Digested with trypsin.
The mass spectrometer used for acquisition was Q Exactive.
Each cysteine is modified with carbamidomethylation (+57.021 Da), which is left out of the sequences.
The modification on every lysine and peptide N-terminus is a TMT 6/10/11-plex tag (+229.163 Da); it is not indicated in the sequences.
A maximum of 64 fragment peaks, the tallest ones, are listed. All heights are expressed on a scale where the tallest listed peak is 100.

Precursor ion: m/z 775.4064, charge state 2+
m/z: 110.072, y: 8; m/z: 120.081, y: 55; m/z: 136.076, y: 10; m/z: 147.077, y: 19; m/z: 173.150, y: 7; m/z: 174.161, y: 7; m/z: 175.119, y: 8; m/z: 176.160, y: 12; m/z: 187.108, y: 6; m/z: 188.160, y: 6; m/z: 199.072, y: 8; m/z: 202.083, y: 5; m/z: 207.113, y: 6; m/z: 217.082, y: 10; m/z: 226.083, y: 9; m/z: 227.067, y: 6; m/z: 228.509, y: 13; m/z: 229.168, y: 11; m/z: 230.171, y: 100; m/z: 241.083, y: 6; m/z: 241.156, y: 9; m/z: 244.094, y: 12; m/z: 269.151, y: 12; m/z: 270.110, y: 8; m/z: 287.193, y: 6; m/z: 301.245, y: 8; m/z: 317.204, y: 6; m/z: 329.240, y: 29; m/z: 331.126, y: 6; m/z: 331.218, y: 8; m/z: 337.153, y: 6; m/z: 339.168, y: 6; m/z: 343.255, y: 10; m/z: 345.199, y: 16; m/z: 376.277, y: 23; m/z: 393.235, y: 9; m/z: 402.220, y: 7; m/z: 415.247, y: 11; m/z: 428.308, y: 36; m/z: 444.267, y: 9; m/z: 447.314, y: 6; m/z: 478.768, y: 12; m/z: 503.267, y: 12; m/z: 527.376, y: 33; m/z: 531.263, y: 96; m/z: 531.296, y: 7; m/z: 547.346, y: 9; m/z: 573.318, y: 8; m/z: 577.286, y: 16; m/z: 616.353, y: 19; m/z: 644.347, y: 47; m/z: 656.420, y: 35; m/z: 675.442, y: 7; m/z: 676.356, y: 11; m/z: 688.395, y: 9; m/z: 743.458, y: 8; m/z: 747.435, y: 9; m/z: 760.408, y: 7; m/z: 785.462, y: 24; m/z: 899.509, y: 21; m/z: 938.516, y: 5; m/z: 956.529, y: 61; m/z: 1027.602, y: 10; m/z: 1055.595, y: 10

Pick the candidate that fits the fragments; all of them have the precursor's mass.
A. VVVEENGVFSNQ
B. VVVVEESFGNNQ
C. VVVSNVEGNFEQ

VVVEENGVFSNQ, choice A. b and y ion matches: 9 for A, 4 for B and 4 for C.

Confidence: 0.99
Fragment assignments:
  147.08 y1
  329.24 b1
  428.31 b2
  527.38 b3
  656.42 b4
  785.46 b5
  899.51 b6
  956.53 b7
  1055.60 b8
  244.09 y2-NH3
  331.13 y3-NH3
  938.52 b7-H2O
  301.25 a1
  1027.60 a8
  120.08 imm(F)
  230.17 intact tag